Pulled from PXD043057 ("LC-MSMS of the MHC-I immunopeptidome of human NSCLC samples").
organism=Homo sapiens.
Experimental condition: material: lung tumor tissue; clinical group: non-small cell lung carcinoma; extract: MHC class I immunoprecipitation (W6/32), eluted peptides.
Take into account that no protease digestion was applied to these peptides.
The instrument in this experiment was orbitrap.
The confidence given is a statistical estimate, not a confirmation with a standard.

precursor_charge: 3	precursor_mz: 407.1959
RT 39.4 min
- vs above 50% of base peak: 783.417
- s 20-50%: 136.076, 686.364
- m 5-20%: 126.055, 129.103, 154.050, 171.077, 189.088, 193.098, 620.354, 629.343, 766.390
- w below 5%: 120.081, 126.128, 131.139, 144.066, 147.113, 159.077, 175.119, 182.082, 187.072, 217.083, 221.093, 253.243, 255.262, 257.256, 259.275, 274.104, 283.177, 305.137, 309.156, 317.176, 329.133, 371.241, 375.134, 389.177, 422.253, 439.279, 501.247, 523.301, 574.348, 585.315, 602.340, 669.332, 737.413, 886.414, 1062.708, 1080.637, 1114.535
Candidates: {"SEGYPGKRYY": "high"}
Chemical formula: C56H78N14O17
Cleavages seen: 7 of 9
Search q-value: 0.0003
Source protein: Serine hydroxymethyltransferase, mitochondrial (SHMT2, P34897)
Protein positions: 97-106
Protein's organism: Homo sapiens
Precursor neutral mass: 1218.566 Da
Order taken from the database: S1-E2, R8-Y9
Fragment ions: 136.076 is immonium Y; 159.077 is internal-EG-CO; 182.082 is y_1; 187.072 is internal-EG; 189.088 is a_2; 193.098 is internal-GY-CO; 217.083 is b_2; 221.093 is internal-GY; 274.104 is b_3; 283.177 is internal-PGK; 439.279 is internal-PGKR; 501.247 is y_3; 602.340 is internal-PGKRY; 629.343 is y_4; 669.332 is y_5-NH3; 686.364 is y_5; 766.390 is y_6-NH3; 783.417 is y_6; 1114.535 is y_9-H2O